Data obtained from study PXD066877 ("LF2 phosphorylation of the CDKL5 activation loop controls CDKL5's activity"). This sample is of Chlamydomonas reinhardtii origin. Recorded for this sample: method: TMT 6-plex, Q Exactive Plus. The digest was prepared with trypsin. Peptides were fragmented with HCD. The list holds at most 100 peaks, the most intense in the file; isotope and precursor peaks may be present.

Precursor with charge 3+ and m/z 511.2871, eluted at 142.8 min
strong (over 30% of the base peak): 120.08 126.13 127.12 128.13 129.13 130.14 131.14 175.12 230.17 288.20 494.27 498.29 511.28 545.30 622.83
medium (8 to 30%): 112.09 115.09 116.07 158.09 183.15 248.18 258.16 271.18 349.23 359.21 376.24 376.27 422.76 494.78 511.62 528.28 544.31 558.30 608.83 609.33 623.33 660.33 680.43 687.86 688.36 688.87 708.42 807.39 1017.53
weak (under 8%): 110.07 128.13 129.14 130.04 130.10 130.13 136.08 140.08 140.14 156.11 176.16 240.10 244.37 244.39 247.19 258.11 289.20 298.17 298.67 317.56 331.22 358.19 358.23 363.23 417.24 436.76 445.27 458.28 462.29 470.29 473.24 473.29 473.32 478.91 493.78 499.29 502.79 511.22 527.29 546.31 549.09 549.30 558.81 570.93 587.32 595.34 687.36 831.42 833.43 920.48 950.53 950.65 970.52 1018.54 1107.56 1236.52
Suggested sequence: [TMT6plex]-ERPLFDQELR [very strong, 99%]
Modified residues: a TMT 6/10/11-plex tag on the N-terminus
Molecular formula: C65[13C]4H111N18[15N]O20
Theoretical neutral mass: 1530.8357 Da
Bond coverage: 9 of 9
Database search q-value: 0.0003
Precursor neutral mass: 1530.839 Da
Ions assigned:
mz,ion
175.12,y(1) +R
288.20,y(2) +L
417.24,y(3) +E
545.30,y(4) +Q
660.33,y(5) +D
807.39,y(6) +F
920.48,y(7) +L
1017.53,y(8) +P
587.32,y(9)++ +R
359.21,b(1) +[TMT6plex]-E
258.16,b(2)++ +R
363.23,b(4)++ +PL
436.76,b(5)++ +F
494.27,b(6)++ +D
558.30,b(7)++ +Q
622.83,b(8)++ +E
158.09,y(1)-NH3
271.18,y(2)-NH3
527.29,y(4)-H2O
528.28,y(4)-NH3
498.29,b(2)-NH3
595.34,b(3)-NH3
298.17,b(3)-NH3++
708.42,b(4)-NH3
970.52,b(6)-NH3
549.30,b(7)-H2O++
331.22,a(1)
511.28,precursor+++
240.10,QE-H2O internal
258.11,QE internal
473.24,PLFD internal
112.09,imm. R-NH3
120.08,imm. F
230.17,intact tag
126.13,tag reporter
127.12,tag reporter
128.13,tag reporter
128.13,tag reporter
129.13,tag reporter
129.14,tag reporter
130.13,tag reporter
130.14,tag reporter
131.14,tag reporter
289.20,y(2) 13C
298.67,b(3)-NH3++ 13C
494.78,b(6)++ 13C
499.29,b(2)-NH3 13C
511.62,precursor+++ 13C
546.31,y(4) 13C
558.81,b(7)++ 13C
623.33,b(8)++ 13C
1018.54,y(8) 13C